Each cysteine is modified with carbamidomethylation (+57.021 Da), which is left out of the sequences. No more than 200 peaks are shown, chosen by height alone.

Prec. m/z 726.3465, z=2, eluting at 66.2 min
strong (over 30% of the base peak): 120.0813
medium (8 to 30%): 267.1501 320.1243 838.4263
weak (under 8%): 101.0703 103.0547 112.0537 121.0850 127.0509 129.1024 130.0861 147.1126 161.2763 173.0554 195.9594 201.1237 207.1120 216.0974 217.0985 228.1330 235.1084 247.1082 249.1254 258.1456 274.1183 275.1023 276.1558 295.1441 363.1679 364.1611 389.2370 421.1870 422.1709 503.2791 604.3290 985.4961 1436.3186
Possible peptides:
1. GDFFFSFTNIEK	0.99
Chemical formula: C70H94N14O20
Theoretical neutral mass: 1450.6769 Da
Precursor mass error: +1.1 ppm
Matched intensity: 88%
Bond coverage: 9 of 11
Measured neutral mass: 1450.678 Da
Residues whose order the peaks leave open: G1-D2, S6-F7
Identified fragments: immonium F at 120.0813 | immonium F iso1 at 121.0850 | y1-H2O at 129.1024 | y1-NH3 at 130.0861 | y1 at 147.1126 | b2 at 173.0554 | internal FS-CO at 207.1120 | internal TN at 216.0974 | internal FS-H2O at 217.0985 | internal NI at 228.1330 | internal FS at 235.1084 | y2-H2O at 258.1456 | internal FF-CO at 267.1501 | y2 at 276.1558 | internal FF at 295.1441 | b3 at 320.1243 | internal FTN at 363.1679 | y3 at 389.2370 | y4 at 503.2791 | y5 at 604.3290 | y7 at 838.4263 | y8 at 985.4961

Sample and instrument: Sample details: organism: Treponema pedis; material: cell pellet. The protease used was trypsin. What were the spectra measured on? Q Exactive.